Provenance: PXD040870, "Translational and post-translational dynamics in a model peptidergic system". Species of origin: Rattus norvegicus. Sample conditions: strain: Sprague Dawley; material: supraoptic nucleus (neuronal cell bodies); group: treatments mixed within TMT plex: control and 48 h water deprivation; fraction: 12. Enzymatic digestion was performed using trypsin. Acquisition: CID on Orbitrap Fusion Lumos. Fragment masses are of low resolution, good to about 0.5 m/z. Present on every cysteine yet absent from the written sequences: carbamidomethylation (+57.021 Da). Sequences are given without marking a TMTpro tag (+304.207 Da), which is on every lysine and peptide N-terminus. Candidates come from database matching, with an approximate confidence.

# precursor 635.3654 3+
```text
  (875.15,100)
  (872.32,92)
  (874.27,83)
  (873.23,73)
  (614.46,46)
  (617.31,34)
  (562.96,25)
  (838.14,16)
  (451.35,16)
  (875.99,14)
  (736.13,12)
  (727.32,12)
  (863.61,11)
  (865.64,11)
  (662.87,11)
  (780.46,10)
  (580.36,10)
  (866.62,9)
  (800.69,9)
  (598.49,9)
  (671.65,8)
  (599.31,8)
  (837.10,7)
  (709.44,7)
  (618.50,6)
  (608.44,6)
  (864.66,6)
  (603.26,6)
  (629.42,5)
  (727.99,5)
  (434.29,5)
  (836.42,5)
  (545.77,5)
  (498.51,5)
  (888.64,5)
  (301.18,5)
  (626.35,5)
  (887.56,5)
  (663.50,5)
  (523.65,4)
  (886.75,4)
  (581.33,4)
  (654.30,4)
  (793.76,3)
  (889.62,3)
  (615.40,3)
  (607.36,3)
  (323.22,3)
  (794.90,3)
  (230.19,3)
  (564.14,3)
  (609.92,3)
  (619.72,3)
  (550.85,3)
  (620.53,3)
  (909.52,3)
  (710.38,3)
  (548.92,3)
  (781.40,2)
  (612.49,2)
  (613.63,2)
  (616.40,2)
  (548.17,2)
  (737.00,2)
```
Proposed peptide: EEKEAEEK
P(correct): 0.90
Competing matches: -
Theoretical neutral mass: 1903.0720 Da
Error: +1.2 ppm
Intensity explained: 13%
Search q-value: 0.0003
Protein: Complexin-2 (Cplx2, P84087)
Position in protein: 76-83
Protein's organism: Rattus norvegicus
Observed mass: 1903.074 Da
Fragment annotation:
```text
  (875.15,100) ?
  (872.32,92) ?
  (874.27,83) ?
  (873.23,73) ?
  (614.46,46) ?
  (617.31,34) ?
  (562.96,25) b4^2
  (838.14,16) ?
  (451.35,16) y1
  (875.99,14) ?
  (736.13,12) y7^2
  (727.32,12) ?
  (863.61,11) ?
  (865.64,11) ?
  (662.87,11) ?
  (780.46,10) y4
  (580.36,10) y2
  (866.62,9) ?
  (800.69,9) ?
  (598.49,9) b5^2
  (671.65,8) ?
  (599.31,8) ?
  (837.10,7) ?
  (709.44,7) y3
  (618.50,6) ?
  (608.44,6) ?
  (864.66,6) ?
  (603.26,6) ?
  (629.42,5) ?
  (727.99,5) ?
  (434.29,5) ?
  (836.42,5) ?
  (545.77,5) ?
  (498.51,5) ?
  (888.64,5) ?
  (301.18,5) ?
  (626.35,5) ?
  (887.56,5) ?
  (663.50,5) ?
  (523.65,4) ?
  (886.75,4) ?
  (581.33,4) y2 13C
  (654.30,4) ?
  (793.76,3) ?
  (889.62,3) ?
  (615.40,3) ?
  (607.36,3) ?
  (323.22,3) ?
  (794.90,3) ?
  (230.19,3) ?
  (564.14,3) ?
  (609.92,3) ?
  (619.72,3) ?
  (550.85,3) ?
  (620.53,3) ?
  (909.52,3) y5
  (710.38,3) y3 13C
  (548.92,3) ?
  (781.40,2) y4 13C
  (612.49,2) ?
  (613.63,2) ?
  (616.40,2) ?
  (548.17,2) ?
  (737.00,2) ?
```